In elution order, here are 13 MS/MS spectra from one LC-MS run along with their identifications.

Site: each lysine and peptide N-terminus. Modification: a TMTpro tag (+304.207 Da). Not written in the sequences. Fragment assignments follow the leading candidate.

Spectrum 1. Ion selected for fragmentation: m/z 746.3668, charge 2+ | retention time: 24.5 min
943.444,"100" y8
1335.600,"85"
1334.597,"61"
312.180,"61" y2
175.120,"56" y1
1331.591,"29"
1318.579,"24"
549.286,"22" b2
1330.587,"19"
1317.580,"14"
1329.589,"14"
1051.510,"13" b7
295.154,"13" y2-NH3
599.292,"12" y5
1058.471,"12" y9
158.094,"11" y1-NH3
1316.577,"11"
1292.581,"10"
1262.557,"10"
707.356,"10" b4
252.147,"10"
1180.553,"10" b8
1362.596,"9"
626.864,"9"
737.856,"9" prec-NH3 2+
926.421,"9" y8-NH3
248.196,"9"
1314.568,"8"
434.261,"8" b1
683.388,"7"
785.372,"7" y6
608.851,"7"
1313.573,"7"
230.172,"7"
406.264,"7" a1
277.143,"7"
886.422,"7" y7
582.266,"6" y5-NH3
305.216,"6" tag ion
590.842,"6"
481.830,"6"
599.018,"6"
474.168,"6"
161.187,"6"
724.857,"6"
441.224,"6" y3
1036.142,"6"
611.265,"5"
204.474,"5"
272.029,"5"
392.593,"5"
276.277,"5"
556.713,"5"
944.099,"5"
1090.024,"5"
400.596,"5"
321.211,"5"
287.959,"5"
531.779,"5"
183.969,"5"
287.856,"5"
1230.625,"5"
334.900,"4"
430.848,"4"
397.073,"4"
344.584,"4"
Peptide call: EDGTWGTEHR - 99%

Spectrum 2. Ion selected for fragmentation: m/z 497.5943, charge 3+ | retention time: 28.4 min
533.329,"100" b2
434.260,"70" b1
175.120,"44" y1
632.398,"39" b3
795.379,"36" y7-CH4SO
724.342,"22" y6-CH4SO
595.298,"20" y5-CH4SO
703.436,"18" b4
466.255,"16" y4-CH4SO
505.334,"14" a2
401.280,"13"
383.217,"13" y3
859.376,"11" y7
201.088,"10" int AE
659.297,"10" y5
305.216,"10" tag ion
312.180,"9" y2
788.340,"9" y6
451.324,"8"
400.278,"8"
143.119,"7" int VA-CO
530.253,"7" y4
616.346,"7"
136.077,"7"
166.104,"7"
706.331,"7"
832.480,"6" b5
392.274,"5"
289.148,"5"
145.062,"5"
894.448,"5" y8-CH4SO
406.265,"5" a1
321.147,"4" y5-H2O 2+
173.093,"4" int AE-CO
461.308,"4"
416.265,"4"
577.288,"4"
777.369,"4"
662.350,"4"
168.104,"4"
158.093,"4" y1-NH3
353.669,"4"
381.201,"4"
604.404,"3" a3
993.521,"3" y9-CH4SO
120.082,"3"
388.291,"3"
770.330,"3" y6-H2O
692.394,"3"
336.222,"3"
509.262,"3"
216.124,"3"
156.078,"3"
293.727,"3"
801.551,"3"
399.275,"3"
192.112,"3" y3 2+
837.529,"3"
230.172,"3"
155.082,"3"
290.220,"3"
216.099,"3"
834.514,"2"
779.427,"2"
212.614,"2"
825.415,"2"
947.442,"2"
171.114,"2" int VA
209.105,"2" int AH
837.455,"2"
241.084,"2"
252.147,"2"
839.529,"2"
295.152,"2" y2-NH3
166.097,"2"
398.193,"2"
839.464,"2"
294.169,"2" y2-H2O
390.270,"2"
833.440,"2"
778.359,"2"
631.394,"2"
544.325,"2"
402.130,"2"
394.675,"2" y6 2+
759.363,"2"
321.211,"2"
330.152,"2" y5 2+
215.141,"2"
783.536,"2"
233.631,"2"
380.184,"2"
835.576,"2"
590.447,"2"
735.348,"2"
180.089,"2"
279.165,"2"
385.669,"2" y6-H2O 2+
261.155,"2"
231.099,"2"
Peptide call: EVVAEEM[Oxidation]AHR - 99%

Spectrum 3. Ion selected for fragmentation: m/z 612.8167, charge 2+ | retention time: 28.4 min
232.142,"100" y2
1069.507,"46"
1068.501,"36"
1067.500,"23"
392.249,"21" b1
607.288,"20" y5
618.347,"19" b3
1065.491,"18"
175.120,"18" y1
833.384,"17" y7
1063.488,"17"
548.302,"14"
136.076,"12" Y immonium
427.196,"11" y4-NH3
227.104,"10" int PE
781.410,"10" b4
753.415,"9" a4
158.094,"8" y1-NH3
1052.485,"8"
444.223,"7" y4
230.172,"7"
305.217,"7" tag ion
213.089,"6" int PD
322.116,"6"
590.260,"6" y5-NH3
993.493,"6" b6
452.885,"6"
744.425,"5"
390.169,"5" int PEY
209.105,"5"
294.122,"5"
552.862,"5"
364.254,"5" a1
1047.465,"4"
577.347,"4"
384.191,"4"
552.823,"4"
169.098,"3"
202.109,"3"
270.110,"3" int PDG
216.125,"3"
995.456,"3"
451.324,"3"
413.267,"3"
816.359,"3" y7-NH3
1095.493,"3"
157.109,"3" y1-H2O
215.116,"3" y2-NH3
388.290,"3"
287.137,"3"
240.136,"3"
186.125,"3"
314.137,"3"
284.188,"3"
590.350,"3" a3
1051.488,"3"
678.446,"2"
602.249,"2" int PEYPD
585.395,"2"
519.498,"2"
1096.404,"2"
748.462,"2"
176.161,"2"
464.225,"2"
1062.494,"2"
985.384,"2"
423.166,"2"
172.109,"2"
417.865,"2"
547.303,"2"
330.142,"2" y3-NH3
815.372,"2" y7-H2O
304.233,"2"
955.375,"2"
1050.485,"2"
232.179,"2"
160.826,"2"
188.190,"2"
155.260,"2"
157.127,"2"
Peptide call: SPEYPDGR - 90%

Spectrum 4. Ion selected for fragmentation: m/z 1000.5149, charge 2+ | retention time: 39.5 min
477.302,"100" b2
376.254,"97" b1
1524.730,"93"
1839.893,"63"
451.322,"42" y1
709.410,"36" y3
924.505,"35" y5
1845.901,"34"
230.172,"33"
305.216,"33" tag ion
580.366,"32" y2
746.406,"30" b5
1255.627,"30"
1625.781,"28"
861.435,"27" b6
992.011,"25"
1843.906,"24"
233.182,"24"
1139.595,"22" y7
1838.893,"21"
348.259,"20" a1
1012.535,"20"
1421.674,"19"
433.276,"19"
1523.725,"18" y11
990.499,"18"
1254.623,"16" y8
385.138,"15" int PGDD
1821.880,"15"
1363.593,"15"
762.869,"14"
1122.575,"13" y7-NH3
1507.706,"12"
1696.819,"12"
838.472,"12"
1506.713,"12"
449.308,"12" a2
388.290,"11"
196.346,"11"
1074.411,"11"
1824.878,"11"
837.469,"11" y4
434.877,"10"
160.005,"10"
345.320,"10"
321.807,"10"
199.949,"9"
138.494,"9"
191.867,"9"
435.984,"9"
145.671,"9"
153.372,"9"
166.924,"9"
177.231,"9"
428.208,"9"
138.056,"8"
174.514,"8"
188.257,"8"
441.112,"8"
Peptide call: ATPGDDQSSQEEK - 99%

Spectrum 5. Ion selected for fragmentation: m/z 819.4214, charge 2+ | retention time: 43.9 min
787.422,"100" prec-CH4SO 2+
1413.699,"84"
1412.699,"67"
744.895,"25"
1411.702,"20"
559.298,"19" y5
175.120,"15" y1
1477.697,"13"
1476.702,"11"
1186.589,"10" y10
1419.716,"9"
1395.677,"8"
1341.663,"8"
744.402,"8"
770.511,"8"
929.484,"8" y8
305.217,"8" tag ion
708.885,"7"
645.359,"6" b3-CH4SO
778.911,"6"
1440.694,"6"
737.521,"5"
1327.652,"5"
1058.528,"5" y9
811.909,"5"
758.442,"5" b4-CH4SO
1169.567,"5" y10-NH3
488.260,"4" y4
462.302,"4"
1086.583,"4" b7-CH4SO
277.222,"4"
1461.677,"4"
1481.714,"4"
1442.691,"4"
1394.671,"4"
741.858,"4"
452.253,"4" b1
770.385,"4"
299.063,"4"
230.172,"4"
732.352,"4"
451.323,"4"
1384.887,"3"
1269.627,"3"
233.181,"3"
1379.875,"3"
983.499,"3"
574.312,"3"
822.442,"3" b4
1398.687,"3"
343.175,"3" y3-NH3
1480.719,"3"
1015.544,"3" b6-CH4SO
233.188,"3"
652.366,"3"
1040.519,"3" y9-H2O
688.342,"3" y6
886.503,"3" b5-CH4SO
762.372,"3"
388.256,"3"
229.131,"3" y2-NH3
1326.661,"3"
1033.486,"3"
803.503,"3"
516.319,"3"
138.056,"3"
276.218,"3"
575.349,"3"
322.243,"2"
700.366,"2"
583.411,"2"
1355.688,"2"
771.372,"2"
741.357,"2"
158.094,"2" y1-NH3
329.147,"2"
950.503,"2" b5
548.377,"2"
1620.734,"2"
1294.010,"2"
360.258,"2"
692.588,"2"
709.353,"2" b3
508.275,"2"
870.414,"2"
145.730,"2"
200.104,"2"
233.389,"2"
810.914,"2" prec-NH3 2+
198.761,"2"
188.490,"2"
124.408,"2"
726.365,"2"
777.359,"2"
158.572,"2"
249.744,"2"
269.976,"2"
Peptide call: M[Oxidation]QELQEAQNAR - 90%

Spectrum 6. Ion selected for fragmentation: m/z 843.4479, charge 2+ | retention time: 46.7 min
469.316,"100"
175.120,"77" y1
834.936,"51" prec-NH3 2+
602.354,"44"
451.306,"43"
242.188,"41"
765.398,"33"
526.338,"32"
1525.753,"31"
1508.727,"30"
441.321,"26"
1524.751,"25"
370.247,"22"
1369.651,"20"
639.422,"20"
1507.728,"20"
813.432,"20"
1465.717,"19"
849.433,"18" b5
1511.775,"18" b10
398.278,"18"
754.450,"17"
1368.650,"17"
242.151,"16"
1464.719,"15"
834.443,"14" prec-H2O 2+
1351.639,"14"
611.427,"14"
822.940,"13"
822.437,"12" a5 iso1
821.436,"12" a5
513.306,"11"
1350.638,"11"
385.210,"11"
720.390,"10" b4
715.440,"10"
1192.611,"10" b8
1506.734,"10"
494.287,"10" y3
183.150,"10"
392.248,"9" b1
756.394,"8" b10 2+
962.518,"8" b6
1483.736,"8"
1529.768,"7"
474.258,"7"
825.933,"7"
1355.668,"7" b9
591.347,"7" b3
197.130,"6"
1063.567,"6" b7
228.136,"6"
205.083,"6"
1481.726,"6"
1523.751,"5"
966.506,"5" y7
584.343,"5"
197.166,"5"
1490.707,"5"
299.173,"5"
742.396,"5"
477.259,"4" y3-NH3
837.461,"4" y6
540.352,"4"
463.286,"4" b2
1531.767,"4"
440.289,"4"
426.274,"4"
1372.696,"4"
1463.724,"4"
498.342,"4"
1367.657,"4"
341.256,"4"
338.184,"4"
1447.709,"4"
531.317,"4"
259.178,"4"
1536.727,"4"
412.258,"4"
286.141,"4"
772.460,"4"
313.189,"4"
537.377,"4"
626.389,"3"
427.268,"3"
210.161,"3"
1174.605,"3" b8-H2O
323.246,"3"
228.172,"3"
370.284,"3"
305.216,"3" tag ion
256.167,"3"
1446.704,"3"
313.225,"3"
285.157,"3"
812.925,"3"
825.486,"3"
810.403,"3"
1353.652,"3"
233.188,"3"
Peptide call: SAQEEITEYRR - 99%

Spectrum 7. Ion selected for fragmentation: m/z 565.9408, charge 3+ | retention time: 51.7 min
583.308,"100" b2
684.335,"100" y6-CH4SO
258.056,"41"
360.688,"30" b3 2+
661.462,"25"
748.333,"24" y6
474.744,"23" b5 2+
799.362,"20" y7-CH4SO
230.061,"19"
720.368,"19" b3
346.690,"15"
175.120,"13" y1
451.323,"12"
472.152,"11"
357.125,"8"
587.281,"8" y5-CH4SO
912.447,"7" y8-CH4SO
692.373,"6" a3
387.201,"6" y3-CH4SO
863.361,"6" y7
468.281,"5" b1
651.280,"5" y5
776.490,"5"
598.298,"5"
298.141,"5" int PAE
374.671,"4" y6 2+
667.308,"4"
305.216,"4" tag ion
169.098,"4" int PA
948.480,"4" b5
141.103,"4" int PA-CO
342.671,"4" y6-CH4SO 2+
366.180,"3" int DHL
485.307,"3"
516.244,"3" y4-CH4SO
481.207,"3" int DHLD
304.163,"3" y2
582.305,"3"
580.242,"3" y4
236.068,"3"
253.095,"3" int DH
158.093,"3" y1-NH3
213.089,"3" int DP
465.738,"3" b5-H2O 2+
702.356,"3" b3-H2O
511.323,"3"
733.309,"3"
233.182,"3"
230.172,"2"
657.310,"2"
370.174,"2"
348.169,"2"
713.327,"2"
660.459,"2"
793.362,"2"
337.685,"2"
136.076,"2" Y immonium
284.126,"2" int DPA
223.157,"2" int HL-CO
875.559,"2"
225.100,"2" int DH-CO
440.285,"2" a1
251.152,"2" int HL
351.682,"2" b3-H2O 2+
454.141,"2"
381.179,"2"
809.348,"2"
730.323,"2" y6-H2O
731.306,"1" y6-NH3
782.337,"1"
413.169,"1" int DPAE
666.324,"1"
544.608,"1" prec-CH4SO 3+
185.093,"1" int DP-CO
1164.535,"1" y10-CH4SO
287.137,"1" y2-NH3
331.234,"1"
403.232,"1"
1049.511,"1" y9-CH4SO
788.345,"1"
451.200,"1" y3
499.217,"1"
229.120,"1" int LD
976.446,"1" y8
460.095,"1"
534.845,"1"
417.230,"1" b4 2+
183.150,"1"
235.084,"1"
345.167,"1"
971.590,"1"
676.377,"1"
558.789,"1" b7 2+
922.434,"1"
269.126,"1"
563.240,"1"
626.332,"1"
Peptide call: YDHLDPAEM[Oxidation]ER - 99%

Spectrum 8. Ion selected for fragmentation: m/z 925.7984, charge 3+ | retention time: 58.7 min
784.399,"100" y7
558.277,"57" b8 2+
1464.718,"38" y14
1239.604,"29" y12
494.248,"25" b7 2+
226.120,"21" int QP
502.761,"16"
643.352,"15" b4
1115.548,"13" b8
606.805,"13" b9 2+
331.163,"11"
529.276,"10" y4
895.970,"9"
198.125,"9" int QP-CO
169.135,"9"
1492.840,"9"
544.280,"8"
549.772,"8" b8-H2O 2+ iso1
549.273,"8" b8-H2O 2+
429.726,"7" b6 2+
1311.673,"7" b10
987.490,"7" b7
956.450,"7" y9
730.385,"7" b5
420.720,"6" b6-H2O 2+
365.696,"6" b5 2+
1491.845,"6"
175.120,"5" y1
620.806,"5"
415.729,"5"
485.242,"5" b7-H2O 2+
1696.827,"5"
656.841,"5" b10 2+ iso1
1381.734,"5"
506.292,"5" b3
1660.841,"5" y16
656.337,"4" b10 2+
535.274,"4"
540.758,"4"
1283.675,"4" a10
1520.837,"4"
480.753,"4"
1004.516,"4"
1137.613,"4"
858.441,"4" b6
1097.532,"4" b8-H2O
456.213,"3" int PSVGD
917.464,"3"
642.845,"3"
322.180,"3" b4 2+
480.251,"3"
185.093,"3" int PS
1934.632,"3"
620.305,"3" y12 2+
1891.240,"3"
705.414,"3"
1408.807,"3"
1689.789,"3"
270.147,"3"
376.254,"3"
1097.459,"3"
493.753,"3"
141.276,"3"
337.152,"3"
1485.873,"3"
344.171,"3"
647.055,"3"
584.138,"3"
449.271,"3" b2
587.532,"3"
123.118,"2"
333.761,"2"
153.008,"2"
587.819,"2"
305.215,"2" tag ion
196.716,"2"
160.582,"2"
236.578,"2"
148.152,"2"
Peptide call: GSGHSQEQPVPQPSVGDPSAPQER - 99%

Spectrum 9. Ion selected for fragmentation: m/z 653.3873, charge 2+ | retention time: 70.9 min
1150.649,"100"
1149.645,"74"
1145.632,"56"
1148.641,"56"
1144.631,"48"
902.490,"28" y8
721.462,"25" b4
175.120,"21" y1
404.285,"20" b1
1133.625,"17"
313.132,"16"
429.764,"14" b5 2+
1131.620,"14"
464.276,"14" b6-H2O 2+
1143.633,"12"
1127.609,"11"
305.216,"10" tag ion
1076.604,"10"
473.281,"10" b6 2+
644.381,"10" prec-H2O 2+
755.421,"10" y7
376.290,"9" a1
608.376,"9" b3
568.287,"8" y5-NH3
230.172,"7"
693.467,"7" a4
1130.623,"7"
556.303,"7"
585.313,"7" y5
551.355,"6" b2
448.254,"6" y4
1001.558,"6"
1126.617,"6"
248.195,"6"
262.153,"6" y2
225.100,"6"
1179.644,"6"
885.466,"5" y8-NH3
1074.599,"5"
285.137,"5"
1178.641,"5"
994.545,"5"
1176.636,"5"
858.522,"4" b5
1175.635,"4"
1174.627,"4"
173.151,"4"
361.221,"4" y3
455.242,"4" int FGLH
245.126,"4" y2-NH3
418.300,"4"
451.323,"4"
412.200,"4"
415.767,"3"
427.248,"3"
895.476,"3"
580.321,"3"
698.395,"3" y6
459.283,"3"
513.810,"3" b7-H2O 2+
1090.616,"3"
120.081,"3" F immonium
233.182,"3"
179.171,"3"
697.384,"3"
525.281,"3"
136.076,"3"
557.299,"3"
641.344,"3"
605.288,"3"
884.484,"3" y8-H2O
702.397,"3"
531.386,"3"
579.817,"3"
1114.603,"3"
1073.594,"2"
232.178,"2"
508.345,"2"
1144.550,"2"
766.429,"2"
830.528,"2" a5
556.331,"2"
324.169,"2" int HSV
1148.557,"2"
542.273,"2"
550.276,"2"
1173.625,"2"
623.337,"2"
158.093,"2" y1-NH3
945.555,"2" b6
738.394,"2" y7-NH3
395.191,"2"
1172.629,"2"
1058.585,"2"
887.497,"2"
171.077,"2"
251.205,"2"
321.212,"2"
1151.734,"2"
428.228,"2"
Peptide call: VFGLHSVSR - 99%

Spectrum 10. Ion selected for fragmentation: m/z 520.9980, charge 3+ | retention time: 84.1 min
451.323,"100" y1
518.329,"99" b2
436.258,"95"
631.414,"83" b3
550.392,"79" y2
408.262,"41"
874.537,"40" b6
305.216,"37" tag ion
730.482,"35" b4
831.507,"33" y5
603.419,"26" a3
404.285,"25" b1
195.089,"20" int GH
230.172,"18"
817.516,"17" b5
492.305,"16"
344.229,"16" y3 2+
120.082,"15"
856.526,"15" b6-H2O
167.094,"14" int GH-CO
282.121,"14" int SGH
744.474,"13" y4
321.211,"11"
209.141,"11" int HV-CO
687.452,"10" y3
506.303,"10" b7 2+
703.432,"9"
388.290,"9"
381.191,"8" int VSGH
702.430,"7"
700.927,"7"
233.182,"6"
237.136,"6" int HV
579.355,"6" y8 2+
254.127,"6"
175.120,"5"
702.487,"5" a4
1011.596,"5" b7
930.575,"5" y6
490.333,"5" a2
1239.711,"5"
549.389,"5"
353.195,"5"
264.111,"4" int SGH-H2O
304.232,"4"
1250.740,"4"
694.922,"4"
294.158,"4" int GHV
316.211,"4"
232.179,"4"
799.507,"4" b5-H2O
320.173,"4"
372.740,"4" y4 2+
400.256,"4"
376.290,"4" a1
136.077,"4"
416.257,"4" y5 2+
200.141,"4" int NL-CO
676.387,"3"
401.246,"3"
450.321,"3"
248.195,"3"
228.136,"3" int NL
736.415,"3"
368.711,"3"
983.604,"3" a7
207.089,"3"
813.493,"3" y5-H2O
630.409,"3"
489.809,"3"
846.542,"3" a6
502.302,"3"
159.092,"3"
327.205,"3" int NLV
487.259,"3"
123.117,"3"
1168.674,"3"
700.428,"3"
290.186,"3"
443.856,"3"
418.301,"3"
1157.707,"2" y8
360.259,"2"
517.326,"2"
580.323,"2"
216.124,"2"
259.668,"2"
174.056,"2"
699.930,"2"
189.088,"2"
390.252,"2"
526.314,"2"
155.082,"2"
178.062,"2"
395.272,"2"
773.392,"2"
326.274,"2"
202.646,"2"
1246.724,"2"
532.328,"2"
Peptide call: VNLVSGHVK - 99%

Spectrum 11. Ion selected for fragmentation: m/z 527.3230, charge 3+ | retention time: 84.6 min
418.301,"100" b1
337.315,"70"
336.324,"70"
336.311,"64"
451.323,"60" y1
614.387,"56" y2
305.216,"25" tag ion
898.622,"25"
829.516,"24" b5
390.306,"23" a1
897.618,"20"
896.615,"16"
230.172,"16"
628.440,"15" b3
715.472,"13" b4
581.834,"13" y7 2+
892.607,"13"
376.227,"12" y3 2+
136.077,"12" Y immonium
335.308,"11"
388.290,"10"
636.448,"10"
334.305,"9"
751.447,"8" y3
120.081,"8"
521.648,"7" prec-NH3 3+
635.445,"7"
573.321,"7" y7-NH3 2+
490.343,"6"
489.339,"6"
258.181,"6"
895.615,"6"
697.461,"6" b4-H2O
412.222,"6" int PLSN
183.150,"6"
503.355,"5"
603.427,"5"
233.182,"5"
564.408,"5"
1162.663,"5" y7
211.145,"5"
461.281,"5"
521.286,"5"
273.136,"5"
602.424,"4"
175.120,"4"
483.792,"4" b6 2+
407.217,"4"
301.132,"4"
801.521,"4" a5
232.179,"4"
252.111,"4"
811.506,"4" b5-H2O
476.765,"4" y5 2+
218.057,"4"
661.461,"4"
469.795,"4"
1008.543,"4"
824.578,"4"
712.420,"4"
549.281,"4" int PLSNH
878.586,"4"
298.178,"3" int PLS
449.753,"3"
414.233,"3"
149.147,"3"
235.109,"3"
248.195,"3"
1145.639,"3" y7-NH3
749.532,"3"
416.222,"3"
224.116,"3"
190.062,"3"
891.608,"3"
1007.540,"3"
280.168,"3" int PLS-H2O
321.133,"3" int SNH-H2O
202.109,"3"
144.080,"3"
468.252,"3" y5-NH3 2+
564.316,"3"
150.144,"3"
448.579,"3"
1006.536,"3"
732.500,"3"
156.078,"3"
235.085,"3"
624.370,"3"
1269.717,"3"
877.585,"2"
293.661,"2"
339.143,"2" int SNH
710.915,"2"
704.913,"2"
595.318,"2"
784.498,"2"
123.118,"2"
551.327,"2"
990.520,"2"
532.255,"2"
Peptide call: IPLSNHYK - 99%

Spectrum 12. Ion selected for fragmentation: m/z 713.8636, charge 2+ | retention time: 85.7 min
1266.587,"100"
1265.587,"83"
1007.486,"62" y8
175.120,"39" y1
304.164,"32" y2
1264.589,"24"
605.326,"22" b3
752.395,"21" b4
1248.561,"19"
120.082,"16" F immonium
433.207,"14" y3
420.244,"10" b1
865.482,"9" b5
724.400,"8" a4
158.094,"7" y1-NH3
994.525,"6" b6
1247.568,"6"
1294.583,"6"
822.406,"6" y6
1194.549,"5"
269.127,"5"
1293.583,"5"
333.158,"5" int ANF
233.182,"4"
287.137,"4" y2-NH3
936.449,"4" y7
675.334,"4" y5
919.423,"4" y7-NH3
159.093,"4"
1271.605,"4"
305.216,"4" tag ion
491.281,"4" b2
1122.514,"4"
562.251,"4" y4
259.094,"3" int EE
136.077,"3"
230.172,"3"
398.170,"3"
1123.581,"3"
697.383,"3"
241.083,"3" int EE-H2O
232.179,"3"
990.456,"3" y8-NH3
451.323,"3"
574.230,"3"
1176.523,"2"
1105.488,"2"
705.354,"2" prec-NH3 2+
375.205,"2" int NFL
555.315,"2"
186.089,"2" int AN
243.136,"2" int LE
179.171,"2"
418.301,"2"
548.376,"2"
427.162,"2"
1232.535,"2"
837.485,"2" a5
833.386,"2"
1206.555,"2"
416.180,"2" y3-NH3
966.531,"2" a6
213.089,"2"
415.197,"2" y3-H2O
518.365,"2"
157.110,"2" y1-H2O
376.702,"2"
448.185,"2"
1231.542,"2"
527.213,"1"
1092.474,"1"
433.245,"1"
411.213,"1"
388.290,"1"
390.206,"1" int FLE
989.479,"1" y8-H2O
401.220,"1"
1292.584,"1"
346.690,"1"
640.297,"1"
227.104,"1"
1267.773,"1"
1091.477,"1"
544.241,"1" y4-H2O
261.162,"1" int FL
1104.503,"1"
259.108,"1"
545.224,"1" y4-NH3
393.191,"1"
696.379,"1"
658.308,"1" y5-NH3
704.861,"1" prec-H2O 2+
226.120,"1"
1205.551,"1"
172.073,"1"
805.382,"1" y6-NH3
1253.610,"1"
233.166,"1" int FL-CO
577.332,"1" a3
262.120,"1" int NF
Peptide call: DANFLEEER - 99%

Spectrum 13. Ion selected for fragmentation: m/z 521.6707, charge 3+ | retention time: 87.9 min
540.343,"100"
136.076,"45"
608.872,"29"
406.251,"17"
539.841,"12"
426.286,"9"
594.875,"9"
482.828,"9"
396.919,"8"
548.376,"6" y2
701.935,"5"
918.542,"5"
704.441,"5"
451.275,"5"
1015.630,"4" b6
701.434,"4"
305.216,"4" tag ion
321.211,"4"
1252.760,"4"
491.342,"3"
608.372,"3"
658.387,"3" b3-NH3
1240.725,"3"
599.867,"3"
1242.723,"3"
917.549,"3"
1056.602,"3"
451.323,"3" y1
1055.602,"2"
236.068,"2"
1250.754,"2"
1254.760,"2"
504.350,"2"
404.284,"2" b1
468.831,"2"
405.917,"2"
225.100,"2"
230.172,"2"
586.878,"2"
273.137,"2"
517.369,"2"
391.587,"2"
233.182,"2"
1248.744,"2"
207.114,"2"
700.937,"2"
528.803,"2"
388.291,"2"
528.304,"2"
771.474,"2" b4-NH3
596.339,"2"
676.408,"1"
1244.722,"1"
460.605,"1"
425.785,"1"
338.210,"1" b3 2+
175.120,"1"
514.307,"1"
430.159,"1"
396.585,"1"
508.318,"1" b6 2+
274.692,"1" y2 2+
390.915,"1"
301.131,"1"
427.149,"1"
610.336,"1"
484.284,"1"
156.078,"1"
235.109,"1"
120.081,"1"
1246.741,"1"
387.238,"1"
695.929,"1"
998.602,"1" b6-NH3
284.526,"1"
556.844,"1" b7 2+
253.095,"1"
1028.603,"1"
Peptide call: VRDLLNPK - 90%

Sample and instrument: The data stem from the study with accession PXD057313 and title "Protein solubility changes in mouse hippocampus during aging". The sample is from Mus musculus. The study examines how protein solubility changes in the mouse hippocampus during aging, profiling soluble and insoluble protein fractions. Samples from different ages and fractions were labelled with 18-plex TMT, pooled, and fractionated by basic pH reverse phase chromatography, so each run holds all conditions. Recorded for this sample: run type: fraction series; material: hippocampus; fraction: 20. Digestion enzyme: trypsin. The peptide ions were fragmented by HCD; the mass spectrometer was Orbitrap Exploris 480.